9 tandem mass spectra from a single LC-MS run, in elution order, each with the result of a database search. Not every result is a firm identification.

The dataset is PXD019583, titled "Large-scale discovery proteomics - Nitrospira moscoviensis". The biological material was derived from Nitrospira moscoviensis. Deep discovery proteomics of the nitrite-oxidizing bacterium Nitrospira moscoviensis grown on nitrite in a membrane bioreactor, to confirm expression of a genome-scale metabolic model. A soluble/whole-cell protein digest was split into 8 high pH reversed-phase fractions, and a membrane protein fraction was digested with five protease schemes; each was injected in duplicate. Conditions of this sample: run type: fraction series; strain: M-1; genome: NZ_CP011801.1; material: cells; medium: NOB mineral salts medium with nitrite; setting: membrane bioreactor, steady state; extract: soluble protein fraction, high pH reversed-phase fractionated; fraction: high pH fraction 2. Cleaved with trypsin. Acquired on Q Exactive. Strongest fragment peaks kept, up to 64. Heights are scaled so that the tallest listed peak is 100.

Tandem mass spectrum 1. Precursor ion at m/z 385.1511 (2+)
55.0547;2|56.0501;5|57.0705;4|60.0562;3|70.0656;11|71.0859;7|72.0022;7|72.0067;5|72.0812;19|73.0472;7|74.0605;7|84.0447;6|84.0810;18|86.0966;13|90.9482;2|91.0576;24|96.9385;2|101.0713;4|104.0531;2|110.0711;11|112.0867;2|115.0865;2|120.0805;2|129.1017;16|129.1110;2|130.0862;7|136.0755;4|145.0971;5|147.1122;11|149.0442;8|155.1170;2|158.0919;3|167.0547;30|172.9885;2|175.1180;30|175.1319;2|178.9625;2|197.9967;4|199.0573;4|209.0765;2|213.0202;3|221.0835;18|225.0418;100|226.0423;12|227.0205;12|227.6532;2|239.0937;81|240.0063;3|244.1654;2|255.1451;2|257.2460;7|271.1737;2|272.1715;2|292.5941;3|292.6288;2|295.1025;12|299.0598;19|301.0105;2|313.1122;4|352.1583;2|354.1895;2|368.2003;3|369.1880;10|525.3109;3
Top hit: no confident match

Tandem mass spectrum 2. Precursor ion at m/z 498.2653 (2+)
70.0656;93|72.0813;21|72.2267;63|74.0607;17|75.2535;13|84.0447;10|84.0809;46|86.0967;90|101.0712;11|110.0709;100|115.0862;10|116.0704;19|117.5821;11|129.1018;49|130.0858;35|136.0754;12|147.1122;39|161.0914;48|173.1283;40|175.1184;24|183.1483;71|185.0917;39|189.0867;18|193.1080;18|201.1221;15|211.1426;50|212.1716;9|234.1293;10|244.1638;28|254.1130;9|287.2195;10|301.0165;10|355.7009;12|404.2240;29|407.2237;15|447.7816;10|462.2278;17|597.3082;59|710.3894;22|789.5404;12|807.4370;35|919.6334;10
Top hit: TSPLVGHER (0.60)
Peak annotations:
mz,ion
70.0656,Imm-P
72.0813,Imm-V
74.0607,a1
84.0447,Imm-E-H2O
86.0967,Imm-L/I
110.0709,Imm-H
161.0914,a2
175.1184,y1
183.1483,int. PL-CO
185.0917,int. SP
189.0867,b2
211.1426,int. PL
355.7009,y6++
404.2240,y7++
597.3082,y5
710.3894,y6
807.4370,y7

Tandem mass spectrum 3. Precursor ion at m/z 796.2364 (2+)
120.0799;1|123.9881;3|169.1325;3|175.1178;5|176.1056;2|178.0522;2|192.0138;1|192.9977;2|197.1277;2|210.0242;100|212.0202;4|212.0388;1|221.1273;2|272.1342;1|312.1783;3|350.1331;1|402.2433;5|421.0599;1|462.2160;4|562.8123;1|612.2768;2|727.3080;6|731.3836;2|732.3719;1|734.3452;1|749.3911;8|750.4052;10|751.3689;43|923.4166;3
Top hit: unknown

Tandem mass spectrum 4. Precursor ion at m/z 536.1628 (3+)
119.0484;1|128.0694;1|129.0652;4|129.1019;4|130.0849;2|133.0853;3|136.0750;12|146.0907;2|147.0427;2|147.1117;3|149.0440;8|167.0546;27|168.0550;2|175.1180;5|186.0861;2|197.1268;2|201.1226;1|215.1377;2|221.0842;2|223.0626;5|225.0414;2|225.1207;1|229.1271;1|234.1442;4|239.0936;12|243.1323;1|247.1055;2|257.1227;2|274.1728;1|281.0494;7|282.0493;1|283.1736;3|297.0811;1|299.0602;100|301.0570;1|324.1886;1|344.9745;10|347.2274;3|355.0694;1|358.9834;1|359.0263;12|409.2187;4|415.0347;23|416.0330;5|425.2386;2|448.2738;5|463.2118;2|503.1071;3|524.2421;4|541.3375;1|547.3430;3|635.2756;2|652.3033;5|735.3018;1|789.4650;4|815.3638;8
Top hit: no confident match

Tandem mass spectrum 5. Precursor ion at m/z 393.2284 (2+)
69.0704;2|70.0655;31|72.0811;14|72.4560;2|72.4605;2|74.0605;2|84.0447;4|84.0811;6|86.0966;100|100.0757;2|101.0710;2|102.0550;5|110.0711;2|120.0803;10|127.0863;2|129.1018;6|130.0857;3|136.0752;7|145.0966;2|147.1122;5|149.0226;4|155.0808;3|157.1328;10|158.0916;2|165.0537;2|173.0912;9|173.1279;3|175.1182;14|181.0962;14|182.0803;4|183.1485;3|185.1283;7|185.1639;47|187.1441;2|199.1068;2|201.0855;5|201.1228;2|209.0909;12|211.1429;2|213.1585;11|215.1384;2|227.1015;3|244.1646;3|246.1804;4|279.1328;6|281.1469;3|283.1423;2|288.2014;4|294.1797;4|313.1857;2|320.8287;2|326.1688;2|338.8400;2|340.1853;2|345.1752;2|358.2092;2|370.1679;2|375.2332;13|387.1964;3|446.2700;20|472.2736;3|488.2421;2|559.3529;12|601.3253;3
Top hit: EPLASIR (0.80)
Peak annotations:
mz,ion
70.0655,Imm-P
84.0447,Imm-E-H2O
86.0966,Imm-L/I
102.0550,a1
157.1328,int. LA-CO
158.0916,y1-NH3
173.1279,int. SI-CO
175.1182,y1
183.1485,int. PL-CO
185.1283,int. LA
199.1068,a2
201.1228,int. SI
209.0909,b2-H2O
211.1429,int. PL
227.1015,b2
288.2014,y2
340.1853,b3
358.2092,y3-NH3
375.2332,y3
446.2700,y4
559.3529,y5

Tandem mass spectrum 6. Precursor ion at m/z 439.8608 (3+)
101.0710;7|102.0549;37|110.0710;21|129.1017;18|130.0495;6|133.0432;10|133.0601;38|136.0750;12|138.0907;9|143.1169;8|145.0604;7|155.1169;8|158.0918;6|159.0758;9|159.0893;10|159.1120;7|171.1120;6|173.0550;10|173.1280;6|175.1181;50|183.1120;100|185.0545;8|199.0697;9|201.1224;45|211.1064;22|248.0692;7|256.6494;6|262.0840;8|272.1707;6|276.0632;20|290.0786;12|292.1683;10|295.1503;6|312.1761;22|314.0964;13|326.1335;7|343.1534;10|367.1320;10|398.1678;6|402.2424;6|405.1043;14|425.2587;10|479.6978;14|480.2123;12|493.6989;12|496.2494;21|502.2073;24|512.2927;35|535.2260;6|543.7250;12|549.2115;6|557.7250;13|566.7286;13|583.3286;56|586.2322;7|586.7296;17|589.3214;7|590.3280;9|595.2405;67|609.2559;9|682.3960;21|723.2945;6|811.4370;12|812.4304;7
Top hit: none found

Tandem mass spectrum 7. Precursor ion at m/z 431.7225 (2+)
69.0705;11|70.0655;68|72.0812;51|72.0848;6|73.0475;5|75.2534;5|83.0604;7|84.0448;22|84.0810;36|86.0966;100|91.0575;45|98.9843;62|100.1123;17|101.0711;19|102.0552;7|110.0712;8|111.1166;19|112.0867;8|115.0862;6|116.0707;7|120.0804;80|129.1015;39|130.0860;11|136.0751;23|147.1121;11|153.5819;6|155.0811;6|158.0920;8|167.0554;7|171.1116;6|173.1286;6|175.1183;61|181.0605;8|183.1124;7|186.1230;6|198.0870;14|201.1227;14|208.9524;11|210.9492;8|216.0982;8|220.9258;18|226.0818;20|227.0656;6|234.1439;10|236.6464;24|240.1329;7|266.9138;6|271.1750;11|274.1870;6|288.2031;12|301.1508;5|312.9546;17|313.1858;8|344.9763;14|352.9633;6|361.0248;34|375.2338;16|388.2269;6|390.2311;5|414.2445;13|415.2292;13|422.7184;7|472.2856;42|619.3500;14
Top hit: QDFPTVR (0.85)
Molecular formula: C38H59N11O12
Bonds covered: 5 of 6
Stretches of unproven order: Q1-D2
Peak annotations:
mz,ion
70.0655,Imm-P
72.0812,Imm-V
84.0448,Imm-Q-NH3
101.0711,a1
112.0867,Imm-R-NH3
120.0804,Imm-F
158.0920,y1-NH3
175.1183,y1
216.0982,a2
226.0818,b2-H2O
227.0656,b2-NH3
236.6464,y4++
274.1870,y2
375.2338,y3
422.7184,parent-H2O++
472.2856,y4
619.3500,y5

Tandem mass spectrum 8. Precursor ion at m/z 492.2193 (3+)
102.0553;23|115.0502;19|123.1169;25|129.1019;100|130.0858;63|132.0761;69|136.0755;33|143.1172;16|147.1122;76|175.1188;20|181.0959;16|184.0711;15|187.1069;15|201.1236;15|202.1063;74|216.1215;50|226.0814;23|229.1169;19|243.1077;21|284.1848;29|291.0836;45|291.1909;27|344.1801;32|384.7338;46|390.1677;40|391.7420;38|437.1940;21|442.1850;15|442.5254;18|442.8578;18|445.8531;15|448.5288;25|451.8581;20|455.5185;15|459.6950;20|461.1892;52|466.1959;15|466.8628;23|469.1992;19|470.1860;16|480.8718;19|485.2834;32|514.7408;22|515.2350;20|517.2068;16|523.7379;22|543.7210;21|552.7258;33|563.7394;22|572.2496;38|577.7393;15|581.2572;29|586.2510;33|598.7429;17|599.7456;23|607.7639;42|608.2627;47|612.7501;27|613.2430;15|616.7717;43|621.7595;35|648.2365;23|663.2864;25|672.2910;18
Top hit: no reliable match

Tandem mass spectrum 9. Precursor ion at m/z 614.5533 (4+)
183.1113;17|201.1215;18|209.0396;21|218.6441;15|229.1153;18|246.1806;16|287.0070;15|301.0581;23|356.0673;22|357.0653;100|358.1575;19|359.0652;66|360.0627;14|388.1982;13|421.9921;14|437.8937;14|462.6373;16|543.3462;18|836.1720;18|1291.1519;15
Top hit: unassigned